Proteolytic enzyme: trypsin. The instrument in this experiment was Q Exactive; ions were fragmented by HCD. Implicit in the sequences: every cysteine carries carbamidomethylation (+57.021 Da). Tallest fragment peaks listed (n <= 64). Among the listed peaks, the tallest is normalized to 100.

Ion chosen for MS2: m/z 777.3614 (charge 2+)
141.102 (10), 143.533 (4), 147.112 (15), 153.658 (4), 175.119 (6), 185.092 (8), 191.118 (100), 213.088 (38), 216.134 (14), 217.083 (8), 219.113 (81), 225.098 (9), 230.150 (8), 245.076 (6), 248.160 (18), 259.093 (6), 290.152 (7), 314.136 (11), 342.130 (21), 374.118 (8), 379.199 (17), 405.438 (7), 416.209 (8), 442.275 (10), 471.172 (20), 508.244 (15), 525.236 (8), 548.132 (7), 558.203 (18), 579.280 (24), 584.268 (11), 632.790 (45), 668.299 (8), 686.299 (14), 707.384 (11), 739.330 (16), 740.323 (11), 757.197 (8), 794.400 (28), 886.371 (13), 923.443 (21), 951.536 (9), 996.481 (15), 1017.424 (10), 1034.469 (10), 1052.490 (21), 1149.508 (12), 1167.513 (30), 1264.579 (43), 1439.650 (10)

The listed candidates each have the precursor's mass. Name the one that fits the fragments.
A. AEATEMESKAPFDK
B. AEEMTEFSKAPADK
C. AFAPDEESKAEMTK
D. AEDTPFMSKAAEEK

C
Per candidate, the matched b and y ions number 2 for A, 1 for B, 16 for C and 2 for D.

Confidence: 0.99
Marked peaks: {"147.11": "y(1)", "185.09": "internal PD-CO", "191.12": "a(2)", "213.09": "internal PD", "216.13": "internal SK", "217.08": "internal ES", "219.11": "b(2)", "230.15": "y(2)-H2O", "245.08": "internal DE", "248.16": "y(2)", "259.09": "internal EE", "290.15": "b(3)", "342.13": "internal PDE", "374.12": "internal DEE", "379.20": "y(3)", "471.17": "internal PDEE", "508.24": "y(4)", "558.20": "internal PDEES", "579.28": "y(5)", "584.27": "y(10) 2+", "632.79": "y(11) 2+", "668.30": "y(12) 2+", "686.30": "internal PDEESK", "707.38": "y(6)", "794.40": "y(7)", "923.44": "y(8)", "1034.47": "y(9)-H2O", "1052.49": "y(9)", "1149.51": "y(10)-H2O", "1167.51": "y(10)", "1264.58": "y(11)"}